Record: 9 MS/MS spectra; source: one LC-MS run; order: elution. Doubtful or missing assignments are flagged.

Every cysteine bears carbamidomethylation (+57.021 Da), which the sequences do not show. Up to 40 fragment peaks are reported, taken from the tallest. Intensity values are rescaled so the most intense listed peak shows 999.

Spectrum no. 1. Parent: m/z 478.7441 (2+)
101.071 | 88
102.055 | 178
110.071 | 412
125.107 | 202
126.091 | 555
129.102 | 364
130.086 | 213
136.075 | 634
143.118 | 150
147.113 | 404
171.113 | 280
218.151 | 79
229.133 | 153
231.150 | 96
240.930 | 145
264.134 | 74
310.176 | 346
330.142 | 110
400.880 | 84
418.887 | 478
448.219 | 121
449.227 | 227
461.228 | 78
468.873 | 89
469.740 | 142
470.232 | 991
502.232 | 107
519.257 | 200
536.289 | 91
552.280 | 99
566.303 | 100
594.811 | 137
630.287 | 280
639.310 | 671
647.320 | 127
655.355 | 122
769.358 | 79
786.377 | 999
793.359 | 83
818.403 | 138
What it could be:
#1 [Acetyl]-KFSNQYK (confidence 99%)
Modified residues: acetylation on the N-terminus; Backbone bonds with an ion: 6 of 6; Protein match: Ras-related protein Rab-7a (RAB7A, P51149)
Peak assignments: y1 147.113; y2 310.176; y4 552.280; y5 639.310; y6 786.377; b1 171.113; b4 519.257; b5 647.320; y1-H2O 129.102; y1-NH3 130.086; y6-NH3 769.358; b4-NH3 502.232; b5-NH3 630.287; b6-NH3 793.359; a1 143.118; parent-H2O 2+ 469.740; parent-NH3 2+ 470.232; internal SNQ 330.142; immonium Q 101.071; immonium Y 136.075

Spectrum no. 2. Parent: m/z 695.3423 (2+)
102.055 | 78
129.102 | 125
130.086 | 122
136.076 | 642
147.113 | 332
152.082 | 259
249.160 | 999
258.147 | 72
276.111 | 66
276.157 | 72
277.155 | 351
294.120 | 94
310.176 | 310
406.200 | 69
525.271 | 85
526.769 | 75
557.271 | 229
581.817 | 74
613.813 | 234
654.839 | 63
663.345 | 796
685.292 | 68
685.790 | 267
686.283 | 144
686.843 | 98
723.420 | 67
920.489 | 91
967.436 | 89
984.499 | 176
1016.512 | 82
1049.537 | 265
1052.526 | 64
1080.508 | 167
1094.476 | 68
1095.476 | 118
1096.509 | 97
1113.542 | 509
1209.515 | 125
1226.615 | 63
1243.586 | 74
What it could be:
#1 YIENM[Oxidation]SRGIYK (confidence 99%)
Modified residues: oxidation on M5; Backbone bonds with an ion: 7 of 10; Protein match: PHD finger protein 6 (PHF6, Q8IWS0)
Peak assignments: y1 147.113; y2 310.176; y6 723.420; y8 984.499; y9 1113.542; y9 2+ 557.271; y10 1226.615; y10 2+ 613.813; b2 277.155; b3 406.200; b8 967.436; b9 1080.508; b10 1243.586; y1-H2O 129.102; y1-NH3 130.086; y8-CH4SO 920.489; y9-CH4SO 1049.537; y9-NH3 1096.509; y9-CH4SO 2+ 525.271; y10-CH4SO 2+ 581.817; b9-CH4SO 1016.512; a2 249.160; a9 1052.526; parent-CH4SO 2+ 663.345; parent-NH3 2+ 686.843; immonium E 102.055; immonium Y 136.076

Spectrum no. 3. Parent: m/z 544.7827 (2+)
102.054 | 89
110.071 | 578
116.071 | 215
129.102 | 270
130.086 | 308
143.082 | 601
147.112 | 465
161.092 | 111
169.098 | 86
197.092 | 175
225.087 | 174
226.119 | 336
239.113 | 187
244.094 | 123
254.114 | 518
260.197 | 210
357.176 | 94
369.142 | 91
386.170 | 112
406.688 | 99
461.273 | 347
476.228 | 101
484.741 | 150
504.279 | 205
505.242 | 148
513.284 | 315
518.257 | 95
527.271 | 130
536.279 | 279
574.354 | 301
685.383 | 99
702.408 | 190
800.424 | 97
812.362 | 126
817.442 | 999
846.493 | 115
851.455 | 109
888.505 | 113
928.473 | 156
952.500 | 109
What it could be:
#1 [Acetyl]-TQDQISNIK (confidence 99%)
Modified residues: acetylation on the N-terminus; Backbone bonds with an ion: 6 of 8; Protein match: LIM and SH3 domain protein 1 (LASP1, Q14847)
Peak assignments: y1 147.112; y2 260.197; y4 461.273; y5 574.354; y6 702.408; y7 817.442; y1-H2O 129.102; y1-NH3 130.086; y6-NH3 685.383; y8-NH3 928.473; b2-H2O 254.114; b3-H2O 369.142; a1 116.071; internal QD 244.094; internal DQI 357.176

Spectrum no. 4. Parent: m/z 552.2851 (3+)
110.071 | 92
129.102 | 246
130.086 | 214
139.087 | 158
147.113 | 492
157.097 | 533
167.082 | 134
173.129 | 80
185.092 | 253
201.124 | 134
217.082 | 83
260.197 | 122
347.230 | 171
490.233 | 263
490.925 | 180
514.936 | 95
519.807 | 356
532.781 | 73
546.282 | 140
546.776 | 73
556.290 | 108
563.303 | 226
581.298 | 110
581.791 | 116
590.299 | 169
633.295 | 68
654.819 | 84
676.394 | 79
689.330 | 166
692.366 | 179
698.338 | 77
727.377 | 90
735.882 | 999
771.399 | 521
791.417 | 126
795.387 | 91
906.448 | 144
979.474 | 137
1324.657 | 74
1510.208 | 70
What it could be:
#1 [Acetyl]-AASHRALDDISESIK (confidence 99%)
Modified residues: acetylation on the N-terminus; Backbone bonds with an ion: 11 of 14; Protein match: Oligoribonuclease, mitochondrial (REXO2, Q9Y3B8)
Peak assignments: y1 147.113; y2 260.197; y3 347.230; y5 563.303; y6 676.394; y7 791.417; y8 906.448; y12 2+ 692.366; y13 2+ 735.882; y13 3+ 490.925; y14 2+ 771.399; b2 185.092; b9 979.474; b9 2+ 490.233; b10 2+ 546.776; b11 2+ 590.299; b12 2+ 654.819; b13 2+ 698.338; y1-H2O 129.102; y1-NH3 130.086; y13-NH3 2+ 727.377; b2-H2O 167.082; b13-H2O 2+ 689.330; a2 157.097; parent-H2O 3+ 546.282; internal IS-CO 173.129; internal IS 201.124; internal SE 217.082; immonium H 110.071

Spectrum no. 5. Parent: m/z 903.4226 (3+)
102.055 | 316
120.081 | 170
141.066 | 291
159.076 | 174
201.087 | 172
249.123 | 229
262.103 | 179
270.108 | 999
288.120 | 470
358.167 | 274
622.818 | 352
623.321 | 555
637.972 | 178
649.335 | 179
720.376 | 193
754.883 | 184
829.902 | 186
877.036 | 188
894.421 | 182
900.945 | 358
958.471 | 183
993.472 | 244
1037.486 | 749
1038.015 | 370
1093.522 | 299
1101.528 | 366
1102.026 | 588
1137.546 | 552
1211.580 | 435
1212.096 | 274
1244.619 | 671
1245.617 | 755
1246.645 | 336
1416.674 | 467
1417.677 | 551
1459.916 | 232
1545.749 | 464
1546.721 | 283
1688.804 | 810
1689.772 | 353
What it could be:
#1 GTEFAESADAALQGDPALQ[Deamidated]DAGDSSRK (confidence 75%)
#2 GTEFAESADAALQ[Deamidated]GDPALQDAGDSSRK (confidence 15%)
Positional isomers that this scan does not fully resolve.
Protein match: Glycophorin-C (GYPC, P04921)
Peak assignments, taking the likeliest candidate: y6 649.335; y7 720.376; y12 1245.617; y12 2+ 623.321; y14 1417.677; y15 1545.749; y16 2+ 829.902; y18 2+ 900.945; y19 2+ 958.471; y21 2+ 1037.486; y22 2+ 1102.026; y23 2+ 1137.546; b2 159.076; b3 288.120; y22-NH3 2+ 1093.522; b2-H2O 141.066; b3-H2O 270.108; internal AE 201.087; internal LQ[Deamidated]D 358.167; immonium E 102.055; immonium F 120.081

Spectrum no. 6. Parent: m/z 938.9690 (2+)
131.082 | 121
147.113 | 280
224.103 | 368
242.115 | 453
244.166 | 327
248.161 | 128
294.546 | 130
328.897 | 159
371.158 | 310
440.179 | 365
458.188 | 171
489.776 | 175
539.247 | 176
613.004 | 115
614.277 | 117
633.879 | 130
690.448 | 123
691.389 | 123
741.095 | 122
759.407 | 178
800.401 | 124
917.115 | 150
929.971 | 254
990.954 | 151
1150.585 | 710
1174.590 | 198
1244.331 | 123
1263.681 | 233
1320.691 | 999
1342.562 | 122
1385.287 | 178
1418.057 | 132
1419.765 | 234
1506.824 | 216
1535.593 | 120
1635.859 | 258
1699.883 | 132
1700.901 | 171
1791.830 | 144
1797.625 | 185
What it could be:
#1 [Acetyl]-AQESVGIYEVTHQFVK (confidence 90%)
Modified residues: acetylation on the N-terminus; Backbone bonds with an ion: 8 of 15; Protein match: CXXC motif containing zinc binding protein (CZIB, Q9NWV4)
Peak assignments: y1 147.113; y6 759.407; y9 1150.585; y10 1263.681; y11 1320.691; y12 1419.765; y13 1506.824; y14 1635.859; b2 242.115; b3 371.158; b4 458.188; b6 614.277; b2-H2O 224.103; b4-H2O 440.179; b5-H2O 539.247; parent-H2O 2+ 929.971

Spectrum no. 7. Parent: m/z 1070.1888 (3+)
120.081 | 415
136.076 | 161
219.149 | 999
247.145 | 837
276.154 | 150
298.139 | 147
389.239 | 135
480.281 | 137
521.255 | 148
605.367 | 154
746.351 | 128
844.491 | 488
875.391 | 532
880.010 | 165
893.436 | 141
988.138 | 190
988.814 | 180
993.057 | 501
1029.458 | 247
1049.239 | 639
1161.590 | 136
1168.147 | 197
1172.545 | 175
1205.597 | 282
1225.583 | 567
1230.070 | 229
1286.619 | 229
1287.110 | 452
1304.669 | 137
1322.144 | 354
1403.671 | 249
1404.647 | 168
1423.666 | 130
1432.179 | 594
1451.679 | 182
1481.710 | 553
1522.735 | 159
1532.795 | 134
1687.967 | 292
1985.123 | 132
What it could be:
#1 FVVGYALDYNEYFRDLNHVCVISETGK (confidence 90%)
Modified residues: only the fixed ones; Backbone bonds with an ion: 9 of 26; Protein match: Hypoxanthine-guanine phosphoribosyltransferase (HPRT1, P00492)
Peak assignments: y5 521.255; y8 893.436; y19 2+ 1172.545; y20 2+ 1230.070; y21 2+ 1286.619; y22 2+ 1322.144; y23 2+ 1403.671; y24 2+ 1432.179; y25 2+ 1481.710; y25 3+ 988.138; b2 247.145; y11-H2O 1225.583; y24-NH3 2+ 1423.666; b26-H2O 2+ 1522.735; a2 219.149; immonium F 120.081; immonium Y 136.076; y21 2+ iso1 1287.110

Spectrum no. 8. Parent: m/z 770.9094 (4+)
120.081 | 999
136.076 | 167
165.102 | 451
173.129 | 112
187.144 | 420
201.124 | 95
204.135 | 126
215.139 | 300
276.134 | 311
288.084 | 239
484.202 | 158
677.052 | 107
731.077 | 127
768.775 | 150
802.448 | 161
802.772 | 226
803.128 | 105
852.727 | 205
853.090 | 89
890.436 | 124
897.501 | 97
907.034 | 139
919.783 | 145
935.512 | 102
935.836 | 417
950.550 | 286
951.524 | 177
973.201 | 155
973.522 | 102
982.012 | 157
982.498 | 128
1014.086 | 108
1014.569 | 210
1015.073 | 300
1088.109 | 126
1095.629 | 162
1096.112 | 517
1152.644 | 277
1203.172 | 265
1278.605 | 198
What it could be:
#1 FQDGDLTLYQSN[Deamidated]TILRHLGRTLGLYGK (confidence 90%)
Modified residues: deamidation on N12; Backbone bonds with an ion: 9 of 26; Protein match: Glutathione S-transferase P (GSTP1, P09211)
Peak assignments: y2 204.135; y16 2+ 907.034; y17 2+ 950.550; y18 2+ 1014.569; y19 2+ 1096.112; y19 3+ 731.077; y20 2+ 1152.644; y20 3+ 768.775; y21 2+ 1203.172; y21 3+ 802.448; y24 3+ 897.501; y25 3+ 935.836; b2 276.134; b8 890.436; internal LT-CO 187.144; internal LT 215.139; internal DGD 288.084; immonium F 120.081; immonium Y 136.076; y18 2+ iso1 1015.073

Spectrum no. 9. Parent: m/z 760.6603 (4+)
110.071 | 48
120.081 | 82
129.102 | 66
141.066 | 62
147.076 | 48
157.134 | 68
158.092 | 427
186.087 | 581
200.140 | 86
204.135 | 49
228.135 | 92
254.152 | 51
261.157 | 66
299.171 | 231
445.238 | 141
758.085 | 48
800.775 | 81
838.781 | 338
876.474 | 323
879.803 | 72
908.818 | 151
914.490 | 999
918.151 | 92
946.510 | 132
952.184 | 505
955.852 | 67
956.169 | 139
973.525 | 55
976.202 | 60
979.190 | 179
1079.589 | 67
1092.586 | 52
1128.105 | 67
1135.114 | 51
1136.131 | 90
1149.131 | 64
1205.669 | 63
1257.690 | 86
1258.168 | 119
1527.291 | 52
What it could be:
#1 NAININELFIEISRRIPSTDANLPSGGK (confidence 90%)
Modified residues: none; Backbone bonds with an ion: 11 of 27; Protein match: Ras-related protein Rab-22A (RAB22A, Q9UL26)
Peak assignments: y2 204.135; y3 261.157; y5 445.238; y20 2+ 1079.589; y21 2+ 1136.131; y22 3+ 800.775; y23 2+ 1257.690; y23 3+ 838.781; y24 3+ 876.474; y25 3+ 914.490; y26 3+ 952.184; b2 186.087; b3 299.171; b20 2+ 1149.131; y1-H2O 129.102; a2 158.092; internal IN-CO 200.140; internal IN 228.135; immonium F 120.081

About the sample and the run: The specimen is from Homo sapiens. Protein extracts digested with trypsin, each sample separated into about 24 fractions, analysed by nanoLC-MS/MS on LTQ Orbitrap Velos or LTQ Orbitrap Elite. Cleaved with trypsin. Fragmented by HCD.